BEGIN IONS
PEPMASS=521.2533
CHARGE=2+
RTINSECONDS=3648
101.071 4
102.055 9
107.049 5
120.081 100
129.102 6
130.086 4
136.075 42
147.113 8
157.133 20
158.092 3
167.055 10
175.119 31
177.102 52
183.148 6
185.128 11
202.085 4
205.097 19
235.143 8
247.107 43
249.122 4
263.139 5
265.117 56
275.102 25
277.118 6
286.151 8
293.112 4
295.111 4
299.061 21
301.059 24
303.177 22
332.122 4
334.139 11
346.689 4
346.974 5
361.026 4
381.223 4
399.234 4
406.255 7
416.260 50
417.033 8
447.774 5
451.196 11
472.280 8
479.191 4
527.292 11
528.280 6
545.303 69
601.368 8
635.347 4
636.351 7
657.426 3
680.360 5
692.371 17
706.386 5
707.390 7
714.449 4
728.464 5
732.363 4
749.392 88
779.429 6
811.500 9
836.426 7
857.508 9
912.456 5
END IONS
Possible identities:
- EYGFELQR, 99%
Modified residues: none
Chemical formula: C47H68N12O15
Calculated mass: 1040.4927 Da
Backbone bonds with an ion: 7 of 7
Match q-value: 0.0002
Protein: 5-oxoprolinase (AXG93_4666s1210, A0A176W262)
Protein positions: 623-630
Taxon: Marchantia polymorpha
Neutral mass: 1040.492 Da
Peak annotations: imm. F = 120.081; y6 = 749.392; y4 = 545.303; a2 = 265.117; int(GF-CO) = 177.102; y3 = 416.260; imm. Y = 136.075; y1 = 175.119; b2-H2O = 275.102; y2 = 303.177; int(GF) = 205.097; y5 = 692.371; y4-H2O = 527.292; int(GFE) = 334.139; a1 = 102.055; y2-NH3 = 286.151; int(FE) = 277.118; y4-NH3 = 528.280; y7 = 912.456; b4-H2O = 479.191; imm. Q = 101.071; b2 = 293.112; y6-NH3 = 732.363; b3-H2O = 332.122; y5++ = 346.689; int(FE-CO) = 249.122; y3-NH3 = 399.234; y1-NH3 = 158.092

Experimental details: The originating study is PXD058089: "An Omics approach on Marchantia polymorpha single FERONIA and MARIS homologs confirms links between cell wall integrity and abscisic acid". Sample species: Marchantia polymorpha. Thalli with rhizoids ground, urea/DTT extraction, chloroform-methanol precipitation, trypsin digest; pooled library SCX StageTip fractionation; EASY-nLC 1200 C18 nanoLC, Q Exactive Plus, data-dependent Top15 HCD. Sample conditions: run type: fraction series; material: thallus with rhizoids; pooled conditions: Tak-1, Tak-2, Mpfer-1, Mpmri-1; extract: strong cation exchange fractionation; fraction: SCX fraction 6. Protease used: trypsin. How were the spectra acquired? On Q Exactive Plus, using HCD.